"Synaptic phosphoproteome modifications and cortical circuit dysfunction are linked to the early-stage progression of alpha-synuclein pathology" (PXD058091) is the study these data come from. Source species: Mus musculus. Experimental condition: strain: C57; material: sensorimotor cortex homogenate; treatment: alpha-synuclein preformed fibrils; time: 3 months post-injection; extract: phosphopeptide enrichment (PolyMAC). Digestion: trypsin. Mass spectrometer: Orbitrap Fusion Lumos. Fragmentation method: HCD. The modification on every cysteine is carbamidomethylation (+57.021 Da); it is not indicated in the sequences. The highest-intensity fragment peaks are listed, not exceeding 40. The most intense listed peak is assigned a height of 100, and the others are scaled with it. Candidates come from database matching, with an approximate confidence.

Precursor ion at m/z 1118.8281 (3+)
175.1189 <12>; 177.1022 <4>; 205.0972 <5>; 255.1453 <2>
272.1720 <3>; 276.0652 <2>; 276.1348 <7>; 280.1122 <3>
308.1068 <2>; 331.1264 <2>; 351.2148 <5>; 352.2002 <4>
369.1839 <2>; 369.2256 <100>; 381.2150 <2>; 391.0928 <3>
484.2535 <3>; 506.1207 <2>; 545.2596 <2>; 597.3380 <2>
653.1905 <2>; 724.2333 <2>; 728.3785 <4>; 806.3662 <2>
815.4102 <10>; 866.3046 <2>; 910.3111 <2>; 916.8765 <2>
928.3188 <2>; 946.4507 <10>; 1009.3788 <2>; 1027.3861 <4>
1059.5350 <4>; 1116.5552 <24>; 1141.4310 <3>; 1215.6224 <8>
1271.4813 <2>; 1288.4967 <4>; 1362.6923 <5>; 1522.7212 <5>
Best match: GFAFDCDDVNFTTDNLCFVGLMSMIDPPR (near certain)
Modified residues: only the fixed ones; Molecular formula: C146H216N36O47S4; Monoisotopic mass: 3353.4501 Da; Mass error: +3.7 ppm; Explained intensity: 94%; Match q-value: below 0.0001; Source protein: Sodium/potassium-transporting ATPase subunit alpha-3 (Atp1a3, Q6PIC6); Species: Mus musculus; Observed mass: 3353.462 Da; Stretches of unproven order: G1-F2, F4-D8, T12-L16
Peak identities:
175.1189 <12> y1; 177.1022 <4> a2; 205.0972 <5> b2; 255.1453 <2> y2-NH3
272.1720 <3> y2; 276.0652 <2> int(DC); 276.1348 <7> b3; 280.1122 <3> int(CF-CO)
308.1068 <2> int(CF); 331.1264 <2> int(TDN); 351.2148 <5> y3-H2O; 352.2002 <4> y3-NH3
369.1839 <2> ?; 369.2256 <100> y3; 381.2150 <2> ?; 391.0928 <3> int(DCD)
484.2535 <3> y4; 506.1207 <2> int(DCDD); 545.2596 <2> ?; 597.3380 <2> y5
653.1905 <2> ?; 724.2333 <2> ?; 728.3785 <4> y6; 806.3662 <2> ?
815.4102 <10> y7; 866.3046 <2> ?; 910.3111 <2> b8-H2O; 916.8765 <2> ?
928.3188 <2> b8; 946.4507 <10> y8; 1009.3788 <2> b9-H2O; 1027.3861 <4> b9
1059.5350 <4> y9; 1116.5552 <24> y10; 1141.4310 <3> b10; 1215.6224 <8> y11
1271.4813 <2> b11-NH3; 1288.4967 <4> b11; 1362.6923 <5> y12; 1522.7212 <5> y13